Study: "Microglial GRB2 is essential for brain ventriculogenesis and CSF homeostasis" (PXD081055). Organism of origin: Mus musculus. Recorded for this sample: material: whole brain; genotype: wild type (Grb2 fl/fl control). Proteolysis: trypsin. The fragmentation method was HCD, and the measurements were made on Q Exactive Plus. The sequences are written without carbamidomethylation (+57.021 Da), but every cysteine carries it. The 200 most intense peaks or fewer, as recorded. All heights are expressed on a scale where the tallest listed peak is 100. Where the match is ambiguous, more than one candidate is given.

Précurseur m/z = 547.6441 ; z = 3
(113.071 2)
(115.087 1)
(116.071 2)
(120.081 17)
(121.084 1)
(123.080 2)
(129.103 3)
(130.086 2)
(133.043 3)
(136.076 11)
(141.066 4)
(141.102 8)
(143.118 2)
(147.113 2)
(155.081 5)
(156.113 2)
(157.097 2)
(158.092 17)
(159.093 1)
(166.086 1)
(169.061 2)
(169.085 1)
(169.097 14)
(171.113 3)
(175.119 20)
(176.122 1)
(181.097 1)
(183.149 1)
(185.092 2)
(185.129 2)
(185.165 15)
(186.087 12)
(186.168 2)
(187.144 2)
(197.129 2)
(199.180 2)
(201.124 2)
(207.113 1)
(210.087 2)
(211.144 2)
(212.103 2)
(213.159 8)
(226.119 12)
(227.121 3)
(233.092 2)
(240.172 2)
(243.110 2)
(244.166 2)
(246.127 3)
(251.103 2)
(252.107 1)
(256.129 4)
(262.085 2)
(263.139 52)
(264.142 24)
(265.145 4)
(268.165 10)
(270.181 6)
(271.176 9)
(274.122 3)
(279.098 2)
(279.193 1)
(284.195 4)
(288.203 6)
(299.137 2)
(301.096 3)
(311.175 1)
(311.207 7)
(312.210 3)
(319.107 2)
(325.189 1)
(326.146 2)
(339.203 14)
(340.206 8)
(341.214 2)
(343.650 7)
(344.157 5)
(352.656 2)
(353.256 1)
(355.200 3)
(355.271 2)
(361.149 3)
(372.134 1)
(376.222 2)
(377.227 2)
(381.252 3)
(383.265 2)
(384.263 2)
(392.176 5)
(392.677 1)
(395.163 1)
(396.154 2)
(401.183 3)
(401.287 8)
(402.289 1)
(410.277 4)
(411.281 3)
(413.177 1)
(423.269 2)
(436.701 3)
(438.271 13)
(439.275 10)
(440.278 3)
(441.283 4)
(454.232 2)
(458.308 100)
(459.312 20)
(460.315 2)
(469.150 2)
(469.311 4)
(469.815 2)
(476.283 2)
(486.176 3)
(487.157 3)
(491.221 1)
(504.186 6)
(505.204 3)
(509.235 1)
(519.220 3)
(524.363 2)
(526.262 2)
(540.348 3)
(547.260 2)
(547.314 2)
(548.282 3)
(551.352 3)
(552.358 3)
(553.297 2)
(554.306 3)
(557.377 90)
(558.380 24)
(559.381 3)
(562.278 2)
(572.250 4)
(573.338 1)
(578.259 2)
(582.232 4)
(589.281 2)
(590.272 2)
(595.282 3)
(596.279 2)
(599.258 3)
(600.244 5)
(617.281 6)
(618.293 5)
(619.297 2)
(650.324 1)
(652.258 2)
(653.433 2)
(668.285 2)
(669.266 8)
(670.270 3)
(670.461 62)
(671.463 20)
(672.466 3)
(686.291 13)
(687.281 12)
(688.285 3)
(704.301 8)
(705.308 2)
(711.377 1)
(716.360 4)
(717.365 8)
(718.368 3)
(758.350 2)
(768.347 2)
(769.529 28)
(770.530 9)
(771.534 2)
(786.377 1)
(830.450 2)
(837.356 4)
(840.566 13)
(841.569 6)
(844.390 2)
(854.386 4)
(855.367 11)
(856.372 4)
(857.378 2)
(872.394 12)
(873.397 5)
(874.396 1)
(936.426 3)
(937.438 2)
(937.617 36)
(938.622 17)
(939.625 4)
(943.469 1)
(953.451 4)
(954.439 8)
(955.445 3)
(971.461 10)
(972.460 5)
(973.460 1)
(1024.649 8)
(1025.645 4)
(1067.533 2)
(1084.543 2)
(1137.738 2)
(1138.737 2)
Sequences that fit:
1. NAGTCLSPAVIVGLLR | 99%
Mods: only the fixed ones; Monoisotopic mass: 1639.9080 Da; Explained intensity: 67%; Protein match: D-3-phosphoglycerate dehydrogenase (Phgdh, Q61753); Precursor neutral mass: 1639.910 Da; Order not shown by the fragments: N1-A2
Identified fragments:
int. VG-28: 129.103
C(cam) immonium: 133.043
int. PA-28: 141.102
int. AV-28: 143.118
int. VG: 157.097
a2: 158.092
a2 M+1: 159.093
b2-17: 169.061
int. PA: 169.097
int. AV: 171.113
y1: 175.119
y1 M+1: 176.122
int. SP: 185.092
int. VI-28: 185.165
b2: 186.087
int. VI-28 M+1: 186.168
int. LS: 201.124
int. VI: 213.159
b3: 243.110
int. CL-28: 246.127
int. SPA: 256.129
int. TC: 262.085
int. PAV: 268.165
int. IVG: 270.181
y2-17: 271.176
int. CL: 274.122
y5(2+): 279.193
int. AVI: 284.195
y2: 288.203
int. GTC-18: 301.096
int. GTC: 319.107
b4-18: 326.146
b4: 344.157
int. SPAV: 355.200
int. PAVI: 381.252
int. AVIV: 383.265
y3-17: 384.263
y3: 401.287
y3 M+1: 402.289
y4-17: 441.283
y4: 458.308
y4 M+1: 459.312
y4 M+2: 460.315
y9(2+): 469.311
y9(2+) M+1: 469.815
b5-18: 486.176
b5-17: 487.157
b5: 504.186
y5-17: 540.348
y5: 557.377
y5 M+1: 558.380
y5 M+2: 559.381
b6-18: 599.258
b6-17: 600.244
y6-17: 653.433
y6: 670.461
y6 M+1: 671.463
y6 M+2: 672.466
b7-18: 686.291
b7-17: 687.281
b7-17 M+1: 688.285
b7: 704.301
b7 M+1: 705.308
y7: 769.529
y7 M+1: 770.530
y7 M+2: 771.534
y8: 840.566
y8 M+1: 841.569
b9-18: 854.386
b9-17: 855.367
b9-17 M+1: 856.372
b9-17 M+2: 857.378
b9: 872.394
b9 M+1: 873.397
b9 M+2: 874.396
y9: 937.617
y9 M+1: 938.622
y9 M+2: 939.625
a10: 943.469
b10-18: 953.451
b10-17: 954.439
b10-17 M+1: 955.445
b10: 971.461
b10 M+1: 972.460
b10 M+2: 973.460
y10: 1024.649
y10 M+1: 1025.645
b11: 1084.543
y11: 1137.738
y11 M+1: 1138.737